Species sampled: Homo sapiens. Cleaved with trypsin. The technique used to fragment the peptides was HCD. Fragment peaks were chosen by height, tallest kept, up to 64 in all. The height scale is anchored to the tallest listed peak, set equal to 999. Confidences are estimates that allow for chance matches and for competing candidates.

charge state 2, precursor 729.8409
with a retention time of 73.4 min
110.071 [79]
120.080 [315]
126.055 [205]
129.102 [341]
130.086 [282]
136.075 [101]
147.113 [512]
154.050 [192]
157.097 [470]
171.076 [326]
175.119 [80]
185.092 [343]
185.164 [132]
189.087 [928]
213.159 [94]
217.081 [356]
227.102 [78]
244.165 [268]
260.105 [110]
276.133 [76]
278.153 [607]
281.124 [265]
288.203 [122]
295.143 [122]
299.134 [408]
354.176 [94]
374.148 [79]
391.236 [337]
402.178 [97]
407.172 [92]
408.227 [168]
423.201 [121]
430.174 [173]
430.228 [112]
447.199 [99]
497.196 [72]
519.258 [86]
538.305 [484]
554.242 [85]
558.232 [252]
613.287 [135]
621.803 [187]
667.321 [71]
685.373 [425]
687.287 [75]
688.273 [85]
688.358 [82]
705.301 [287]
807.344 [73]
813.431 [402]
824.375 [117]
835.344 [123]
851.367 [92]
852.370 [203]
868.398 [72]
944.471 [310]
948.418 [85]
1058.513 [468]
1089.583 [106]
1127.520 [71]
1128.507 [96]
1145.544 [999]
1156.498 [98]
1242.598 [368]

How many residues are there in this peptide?
It has 12 residues.

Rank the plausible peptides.
SEPSNMQFFLMK (99%)

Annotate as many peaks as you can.
- immonium F, 120.080
- y1-H2O, 129.102
- y1-NH3, 130.086
- y1, 147.113
- int PS-CO, 157.097
- int PS, 185.092
- a2, 189.087
- b2, 217.081
- int EP, 227.102
- int MQ, 260.105
- int QF, 276.133
- y2, 278.153
- int PSN-H2O, 281.124
- int FF, 295.143
- int PSN, 299.134
- int NMQ, 374.148
- y3, 391.236
- int MQF, 407.172
- int FFL, 408.227
- int QFF, 423.201
- int PSNM, 430.174
- b5-H2O, 497.196
- y4, 538.305
- int MQFF, 554.242
- int PSNMQ, 558.232
- y10-NH3^2, 613.287
- y10^2, 621.803
- y5, 685.373
- int PSNMQF, 705.301
- y6, 813.431
- y7, 944.471
- y8, 1058.513
- y9, 1145.544
- y10, 1242.598